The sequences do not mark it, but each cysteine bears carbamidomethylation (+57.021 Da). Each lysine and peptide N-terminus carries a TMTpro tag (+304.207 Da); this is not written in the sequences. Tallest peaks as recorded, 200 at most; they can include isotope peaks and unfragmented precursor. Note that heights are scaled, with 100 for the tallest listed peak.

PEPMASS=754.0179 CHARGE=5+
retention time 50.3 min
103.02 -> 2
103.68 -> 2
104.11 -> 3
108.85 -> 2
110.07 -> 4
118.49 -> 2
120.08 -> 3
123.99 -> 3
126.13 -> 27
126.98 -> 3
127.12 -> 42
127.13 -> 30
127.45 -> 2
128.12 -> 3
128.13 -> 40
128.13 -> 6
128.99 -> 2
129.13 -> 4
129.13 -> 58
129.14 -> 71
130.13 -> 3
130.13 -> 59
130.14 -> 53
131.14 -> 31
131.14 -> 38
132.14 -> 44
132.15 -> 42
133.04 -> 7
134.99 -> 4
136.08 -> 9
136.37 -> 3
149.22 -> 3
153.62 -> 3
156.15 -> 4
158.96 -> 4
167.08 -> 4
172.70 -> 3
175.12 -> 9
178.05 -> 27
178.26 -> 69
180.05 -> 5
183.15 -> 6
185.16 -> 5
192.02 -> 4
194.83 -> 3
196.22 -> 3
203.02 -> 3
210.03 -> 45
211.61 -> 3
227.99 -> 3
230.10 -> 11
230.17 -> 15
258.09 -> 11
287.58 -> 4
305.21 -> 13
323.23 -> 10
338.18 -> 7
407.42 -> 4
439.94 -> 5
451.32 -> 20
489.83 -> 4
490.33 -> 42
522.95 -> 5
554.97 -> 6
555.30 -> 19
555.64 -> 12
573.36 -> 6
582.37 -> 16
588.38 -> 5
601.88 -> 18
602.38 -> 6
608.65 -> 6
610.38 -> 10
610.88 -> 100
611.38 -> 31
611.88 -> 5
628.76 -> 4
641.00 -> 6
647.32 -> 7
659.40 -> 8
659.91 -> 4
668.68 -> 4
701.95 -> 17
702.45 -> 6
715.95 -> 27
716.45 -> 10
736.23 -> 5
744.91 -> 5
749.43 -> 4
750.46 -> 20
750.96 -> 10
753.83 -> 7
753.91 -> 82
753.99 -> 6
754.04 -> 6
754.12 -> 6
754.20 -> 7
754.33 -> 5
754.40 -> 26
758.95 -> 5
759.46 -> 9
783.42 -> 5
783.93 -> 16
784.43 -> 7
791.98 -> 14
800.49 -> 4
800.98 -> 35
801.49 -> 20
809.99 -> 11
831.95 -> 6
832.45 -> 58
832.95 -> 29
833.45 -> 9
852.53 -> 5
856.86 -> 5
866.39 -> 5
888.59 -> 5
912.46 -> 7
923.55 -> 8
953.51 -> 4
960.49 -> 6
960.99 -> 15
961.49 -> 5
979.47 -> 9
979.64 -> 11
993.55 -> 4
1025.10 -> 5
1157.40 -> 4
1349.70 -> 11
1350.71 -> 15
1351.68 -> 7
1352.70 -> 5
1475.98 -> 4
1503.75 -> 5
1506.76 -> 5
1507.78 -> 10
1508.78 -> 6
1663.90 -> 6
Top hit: KLEPSGPISTINPCPPCKECHK, probability 99%
Modifications: only the fixed ones
Molecular formula: C140[13C]28H277N35[15N]8O46S3
Calculated mass: 3765.0522 Da
Error: +0.2 ppm
Intensity explained: 65%
Cleavages seen: 13 of 21
Order not fixed by the main ion series: K1-E3, P4-S5, I11-N12, P16-C20
Peaks accounted for: 451.32 (y1 +K) | 588.38 (y2 +H) | 783.93 (y7^2) | 522.95 (y7^3) | 1663.90 (y8 +P) | 832.45 (y8^2) | 555.30 (y8^3) | 912.46 (y9^2 +C) | 608.65 (y9^3) | 960.99 (y10^2 +P) | 641.00 (y10^3) | 979.64 (b3 +KLE) | 490.33 (b3^2) | 582.37 (b5^2 +PS) | 610.88 (b6^2 +G) | 659.40 (b7^2 +P) | 715.95 (b8^2 +I) | 759.46 (b9^2 +S) | 809.99 (b10^2 +T) | 923.55 (b12^2 +IN) | 1506.76 (y21-NH3^2) | 573.36 (b5-H2O^2) | 601.88 (b6-H2O^2) | 750.46 (b9-H2O^2) | 800.98 (b10-H2O^2) | 230.10 (int PC-CO) | 258.09 (int PC) | 979.47 (int PCKEC) | 110.07 (imm. H) | 133.04 (imm. C(cam)) | 305.21 (tag ion) | 126.13 (reporter ion) | 127.12 (reporter ion) | 127.13 (reporter ion) | 128.12 (reporter ion) | 128.13 (reporter ion) | 128.13 (reporter ion) | 129.13 (reporter ion) | 129.13 (reporter ion) | 129.14 (reporter ion) | 130.13 (reporter ion) | 130.13 (reporter ion) | 130.14 (reporter ion) | 131.14 (reporter ion) | 131.14 (reporter ion) | 132.14 (reporter ion) | 132.15 (reporter ion) | 555.64 (y8^3 iso1) | 602.38 (b6-H2O^2 iso1) | 611.38 (b6^2 iso1) | 611.88 (b6^2 iso2) | 659.91 (b7^2 iso1) | 716.45 (b8^2 iso1) | 750.96 (b9-H2O^2 iso1) | 784.43 (y7^2 iso1) | 801.49 (b10-H2O^2 iso1) | 832.95 (y8^2 iso1) | 833.45 (y8^2 iso2) | 961.49 (y10^2 iso1)

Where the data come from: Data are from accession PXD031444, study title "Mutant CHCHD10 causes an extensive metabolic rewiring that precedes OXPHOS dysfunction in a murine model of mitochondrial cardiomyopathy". In terms of species, the sample is from Mus musculus. The protease here was trypsin. Precursors were fragmented using HCD; instrument: Orbitrap Fusion Lumos.